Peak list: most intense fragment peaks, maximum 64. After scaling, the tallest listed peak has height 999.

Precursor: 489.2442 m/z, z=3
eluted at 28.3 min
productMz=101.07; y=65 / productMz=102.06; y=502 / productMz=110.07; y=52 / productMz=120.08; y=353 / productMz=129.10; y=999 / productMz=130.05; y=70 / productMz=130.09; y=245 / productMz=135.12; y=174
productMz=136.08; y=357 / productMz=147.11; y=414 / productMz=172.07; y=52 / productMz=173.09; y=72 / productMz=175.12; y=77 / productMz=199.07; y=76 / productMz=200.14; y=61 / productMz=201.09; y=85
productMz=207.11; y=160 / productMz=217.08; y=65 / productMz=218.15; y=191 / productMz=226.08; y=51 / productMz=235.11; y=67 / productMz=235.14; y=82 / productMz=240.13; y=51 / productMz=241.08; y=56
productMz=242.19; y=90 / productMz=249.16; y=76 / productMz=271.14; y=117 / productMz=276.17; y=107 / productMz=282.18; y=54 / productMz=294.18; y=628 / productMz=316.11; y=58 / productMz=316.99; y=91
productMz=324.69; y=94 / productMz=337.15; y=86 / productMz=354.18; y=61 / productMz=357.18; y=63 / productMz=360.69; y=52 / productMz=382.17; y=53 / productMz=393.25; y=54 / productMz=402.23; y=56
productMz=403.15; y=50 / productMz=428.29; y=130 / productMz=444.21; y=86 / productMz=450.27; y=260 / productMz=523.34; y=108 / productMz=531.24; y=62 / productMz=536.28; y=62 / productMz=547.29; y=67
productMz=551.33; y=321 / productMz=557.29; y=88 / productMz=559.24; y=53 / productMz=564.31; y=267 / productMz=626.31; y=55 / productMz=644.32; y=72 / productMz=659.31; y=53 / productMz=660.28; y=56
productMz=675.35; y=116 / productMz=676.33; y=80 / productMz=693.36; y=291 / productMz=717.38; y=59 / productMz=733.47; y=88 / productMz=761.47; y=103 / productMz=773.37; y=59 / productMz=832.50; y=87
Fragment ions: y1 +K (147.11), y2 +F (294.18), y3 +V (393.25), y4 +G (450.27), y5 +N (564.31), y6 +E (693.36), b2 +IK (242.19), b5 +AED (557.29), b6 +S (644.32), b7 +E (773.37), y1-H2O (129.10), y1-NH3 (130.09), y2-H2O (276.17), y5-NH3 (547.29), y6-H2O (675.35), y6-NH3 (676.33), b6-H2O (626.31), internal NGV (271.14), internal AED (316.11), internal AEDS (403.15), internal KAED (444.21), E immonium (102.06), F immonium (120.08)
Proposed peptide: IKAEDSEENGVFK
Reliability: 0.99
Modified residues: none
Elemental formula: C63H100N16O24
Calculated mass: 1464.7096 Da
Precursor mass error: +0.8 ppm
Share of listed intensity explained: 58%
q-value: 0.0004
Protein: Integrin-binding sialoprotein (Ibsp, Q61711)
Order not shown by the fragments: I1-K2, A3-D5

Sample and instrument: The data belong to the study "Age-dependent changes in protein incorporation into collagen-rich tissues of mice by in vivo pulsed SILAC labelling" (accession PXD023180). Organism(s): Mus musculus. Sample conditions: treatment: pulsed SILAC heavy lysine diet. The peptides come from proteins digested with trypsin. Fragmented by HCD.